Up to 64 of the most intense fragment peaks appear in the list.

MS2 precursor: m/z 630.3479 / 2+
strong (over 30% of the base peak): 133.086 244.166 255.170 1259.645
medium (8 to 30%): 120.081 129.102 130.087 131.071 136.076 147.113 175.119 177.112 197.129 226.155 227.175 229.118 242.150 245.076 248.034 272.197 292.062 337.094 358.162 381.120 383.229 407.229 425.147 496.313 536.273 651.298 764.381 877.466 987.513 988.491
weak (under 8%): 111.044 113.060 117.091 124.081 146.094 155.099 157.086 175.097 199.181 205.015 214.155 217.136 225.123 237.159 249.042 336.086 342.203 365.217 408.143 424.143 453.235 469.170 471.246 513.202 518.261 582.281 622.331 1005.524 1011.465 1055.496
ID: (fo)-IIQLLDEYPK
Match probability: 0.80
Other candidates: none close
Peak assignments: y1-H2O at 129.102; y1-NH3 at 130.087; imm(Y) at 136.076; y1 at 147.113; internal-IQ-CO at 214.155; y2-H2O at 226.155; a2 at 227.175; internal-LD at 229.118; b2-H2O at 237.159; internal-IQ at 242.150; y2 at 244.166; internal-DE at 245.076; b2 at 255.170; internal-LLD at 342.203; internal-LDE at 358.162; b3-H2O at 365.217; b3 at 383.229; y3 at 407.229; internal-DEY at 408.143; internal-LLDE at 471.246; b4 at 496.313; y4-H2O at 518.261; y4 at 536.273; y5 at 651.298; y6 at 764.381; y7 at 877.466; y8-H2O at 987.513; y8-NH3 at 988.491; y8 at 1005.524

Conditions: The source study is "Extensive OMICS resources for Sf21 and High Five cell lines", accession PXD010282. Species in the dataset: Spodoptera frugiperda and Trichoplusia ni. The sample: strain: Sf21; material: cells; extract: tryptic peptides, high pH reversed-phase prefractionated; method: MaxQuant Andromeda peak list, HCD FTMS. The enzyme used for digestion was trypsin. Multiply charged fragments may be listed at their singly charged m/z, since the data were charge-deconvoluted.